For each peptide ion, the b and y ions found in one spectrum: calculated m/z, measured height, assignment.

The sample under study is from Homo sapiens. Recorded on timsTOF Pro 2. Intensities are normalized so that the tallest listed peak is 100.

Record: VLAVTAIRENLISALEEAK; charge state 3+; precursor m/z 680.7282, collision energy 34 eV
284.197:53 "b3"
476.235:44 "y4"
555.350:46 "b6"
589.319:31 "y5"
747.388:38 "y7"
778.936:100 "y14^2"
829.460:35 "y15^2"
860.472:14 "y8"
878.994:62 "y16^2"
914.512:94 "y17^2"
971.054:51 "y18^2"

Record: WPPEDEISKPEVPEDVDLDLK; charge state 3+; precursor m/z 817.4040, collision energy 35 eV
284.139:46 "b2"
488.308:72 "y4"
510.235:70 "b4"
522.266:77 "y9^2"
704.343:44 "b12^2"
817.391:100 "b14^2"
817.430:78 "y7"
946.473:28 "y8"
1043.526:72 "y9"
1084.036:68 "y19^2"
1132.563:28 "y20^2"
1368.689:33 "y12"

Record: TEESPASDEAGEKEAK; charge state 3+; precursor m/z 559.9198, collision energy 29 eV
567.767:100 "y11^2"
616.294:65 "y12^2"
659.810:99 "y13^2"
724.331:76 "y14^2"
976.458:29 "y9"
1063.490:36 "y10"
1134.527:27 "y11"

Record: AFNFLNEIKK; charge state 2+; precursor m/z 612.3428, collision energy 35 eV
219.113:14 "b2"
333.156:38 "b3"
388.292:32 "y3"
517.334:48 "y4"
631.377:58 "y5"
744.461:100 "y6"
836.394:24 "b7"
891.530:44 "y7"
1005.573:40 "y8"

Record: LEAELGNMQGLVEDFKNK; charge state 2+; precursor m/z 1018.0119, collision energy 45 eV
314.171:67 "b3"
443.214:99 "b4"
536.319:55 "y4"
556.298:49 "b5"
613.319:29 "b6"
651.346:100 "y5"
727.362:90 "b7"
780.389:68 "y6"
879.457:25 "y7"
986.461:52 "b9"
992.541:53 "y8"
1049.563:76 "y9"
1156.567:69 "b11"
1177.621:73 "y10"
1255.635:60 "b12"
1479.726:36 "y13"

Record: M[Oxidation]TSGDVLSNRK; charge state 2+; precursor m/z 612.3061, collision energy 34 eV
336.122:50 "b3"
417.257:55 "y3"
504.289:82 "y4"
607.239:79 "b6"
617.373:30 "y5"
716.441:100 "y6"
807.355:47 "b8"
831.468:45 "y7"
888.490:50 "y8"
975.522:53 "y9"

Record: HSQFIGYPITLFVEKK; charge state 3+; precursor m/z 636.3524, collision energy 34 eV
500.225:43 "b4"
503.319:37 "y4"
537.832:58 "y9^2"
572.793:56 "b10^2"
613.309:55 "b5"
619.363:24 "y10^2"
650.387:4 "y5"
670.331:100 "b6"
752.403:43 "b13^2"
763.471:22 "y6"
833.394:61 "b7"
864.519:48 "y7"
977.603:55 "y8"
1043.531:19 "b9"
1074.656:29 "y9"
1144.579:39 "b10"
1294.741:24 "y11"

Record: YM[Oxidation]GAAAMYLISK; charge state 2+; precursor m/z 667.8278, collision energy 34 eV
347.229:68 "y3"
510.202:56 "b5"
754.417:75 "y6"
825.454:100 "y7"
875.343:45 "b8"
896.491:64 "y8"
967.528:62 "y9"
1024.550:47 "y10"

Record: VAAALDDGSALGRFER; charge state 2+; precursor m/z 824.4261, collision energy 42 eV
304.162:94 "y2"
656.325:75 "b7"
800.378:35 "b9"
871.416:22 "b10"
984.500:100 "b11"
1107.554:36 "y10"

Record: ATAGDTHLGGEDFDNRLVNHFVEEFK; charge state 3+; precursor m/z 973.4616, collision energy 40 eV
654.284:62 "b7"
766.404:67 "y12^2"
767.368:100 "b8"
1047.998:83 "y17^2"
1076.508:70 "y18^2"
1252.104:47 "y21^2"
1272.549:38 "b13"
1338.128:56 "y23^2"

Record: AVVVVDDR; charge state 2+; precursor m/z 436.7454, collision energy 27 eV
290.146:77 "y2"
405.173:37 "y3"
504.241:100 "y4"
603.310:48 "y5"
702.378:76 "y6"
801.446:37 "y7"